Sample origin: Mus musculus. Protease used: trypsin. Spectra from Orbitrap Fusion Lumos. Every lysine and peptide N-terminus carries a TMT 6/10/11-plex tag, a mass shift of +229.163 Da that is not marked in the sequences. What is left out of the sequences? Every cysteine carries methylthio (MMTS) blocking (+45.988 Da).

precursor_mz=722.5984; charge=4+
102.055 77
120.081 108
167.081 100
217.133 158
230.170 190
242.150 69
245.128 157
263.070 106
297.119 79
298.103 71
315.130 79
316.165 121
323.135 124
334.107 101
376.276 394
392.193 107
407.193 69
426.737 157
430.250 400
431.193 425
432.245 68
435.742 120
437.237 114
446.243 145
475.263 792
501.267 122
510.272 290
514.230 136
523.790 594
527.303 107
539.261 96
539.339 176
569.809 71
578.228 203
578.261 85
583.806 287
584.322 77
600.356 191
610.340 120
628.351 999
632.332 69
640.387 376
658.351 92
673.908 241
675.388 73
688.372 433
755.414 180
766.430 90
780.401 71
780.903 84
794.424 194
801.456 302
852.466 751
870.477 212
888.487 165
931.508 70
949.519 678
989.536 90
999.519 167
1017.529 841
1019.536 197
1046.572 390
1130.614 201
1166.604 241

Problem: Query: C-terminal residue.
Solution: Lysine, written K.

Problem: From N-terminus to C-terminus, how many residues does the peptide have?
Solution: The peptide is 21 residues long.

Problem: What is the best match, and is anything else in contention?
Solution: AEPTPS[+79.9663]PQFPFADM[+15.9949]PPPDTYK
Confidence: confident, 98%

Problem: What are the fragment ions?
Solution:
102.055	immonium E
120.081	immonium F
217.133	internal FP-28
230.170	cleaved tag
245.128	internal FP
263.070	internal DM[+15.9949]
316.165	internal PFA
334.107	internal ADM[+15.9949]
376.276	y1
407.193	internal PPPD
426.737	y5^2+
430.250	b2
431.193	internal PFAD
475.263	y6^2+
523.790	y7^2+
527.303	b3
539.339	y2
578.228	internal PFADM[+15.9949]
600.356	a4
610.340	b4-18
628.351	b4
640.387	y3
755.414	y4
794.424	b6-98
852.466	y5
931.508	y6-18
949.519	y6
1019.536	b8-98
1046.572	y7
1166.604	b9-98

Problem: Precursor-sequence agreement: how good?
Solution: The calculated value is m/z 722.5971, and the resulting error is +1.8 ppm.

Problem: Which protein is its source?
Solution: Titin (Ttn, A2ASS6), residues 874 to 894.

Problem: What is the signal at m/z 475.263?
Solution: m/z: 475.263 | Ion: y6^2+ | Description: the last 6 residues (PPDTYK), charge 2+

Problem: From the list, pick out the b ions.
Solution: b2, b3 and b4.